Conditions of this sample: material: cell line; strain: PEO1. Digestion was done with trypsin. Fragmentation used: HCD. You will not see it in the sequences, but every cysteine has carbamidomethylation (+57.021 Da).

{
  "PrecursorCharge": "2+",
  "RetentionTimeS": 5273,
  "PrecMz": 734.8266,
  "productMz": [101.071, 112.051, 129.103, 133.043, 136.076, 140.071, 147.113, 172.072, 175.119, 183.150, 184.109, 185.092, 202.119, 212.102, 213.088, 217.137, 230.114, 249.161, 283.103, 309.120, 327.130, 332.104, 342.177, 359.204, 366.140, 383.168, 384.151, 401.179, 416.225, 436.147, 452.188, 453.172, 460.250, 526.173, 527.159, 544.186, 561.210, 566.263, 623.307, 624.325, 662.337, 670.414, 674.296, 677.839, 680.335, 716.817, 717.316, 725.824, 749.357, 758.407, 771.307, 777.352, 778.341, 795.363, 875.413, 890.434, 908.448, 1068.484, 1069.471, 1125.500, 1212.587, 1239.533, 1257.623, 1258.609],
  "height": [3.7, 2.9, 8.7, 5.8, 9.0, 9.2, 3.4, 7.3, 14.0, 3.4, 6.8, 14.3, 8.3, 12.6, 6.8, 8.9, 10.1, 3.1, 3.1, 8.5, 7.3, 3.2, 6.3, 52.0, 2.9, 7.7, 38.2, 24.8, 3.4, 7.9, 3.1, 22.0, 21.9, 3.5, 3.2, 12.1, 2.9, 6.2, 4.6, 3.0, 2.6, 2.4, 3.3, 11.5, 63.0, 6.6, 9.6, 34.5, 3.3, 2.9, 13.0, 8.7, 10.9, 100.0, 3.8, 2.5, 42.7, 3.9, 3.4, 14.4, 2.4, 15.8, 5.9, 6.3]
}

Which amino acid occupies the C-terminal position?
Arginine, i.e. R.

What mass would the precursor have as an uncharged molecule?
Computed: 1467.639 Da. Method: (m/z − 1.00728) × 2.

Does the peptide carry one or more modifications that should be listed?
Yes. On the peptide: deamidation on N7.

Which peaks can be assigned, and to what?
101.071 -> a1 | 133.043 -> immonium C(cam) | 136.076 -> immonium Y | 172.072 -> internal NG | 175.119 -> y1 | 185.092 -> internal PS | 202.119 -> a2 | 212.102 -> b2-H2O | 213.088 -> b2-NH3 | 230.114 -> b2 | 327.130 -> b3-NH3 | 332.104 -> internal NGC | 342.177 -> y3-NH3 | 359.204 -> y3 | 383.168 -> b4-H2O | 384.151 -> b4-NH3 | 401.179 -> b4 | 460.250 -> y4 | 544.186 -> b5-NH3 | 561.210 -> b5 | 674.296 -> b6 | 680.335 -> y6 | 725.824 -> p-H2O(2+) | 771.307 -> b7-H2O | 777.352 -> y7-H2O | 778.341 -> y7-NH3 | 795.363 -> y7 | 890.434 -> y8-H2O | 908.448 -> y8 | 1068.484 -> y9 | 1125.500 -> y10 | 1239.533 -> y11

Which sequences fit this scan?
QTNGCLN[Deamidated]GYTPSR (confident)

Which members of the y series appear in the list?
y1, y3, y4, y6, y7, y8, y9, y10 and y11.

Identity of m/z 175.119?
m/z 175.119 is assigned as y1, that is, the last residue (R), charge 1+.

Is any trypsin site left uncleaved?
Missed cleavages: none.

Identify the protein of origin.
Uridine-cytidine kinase 2 (UCK2, Q9BZX2), residues 237 to 249.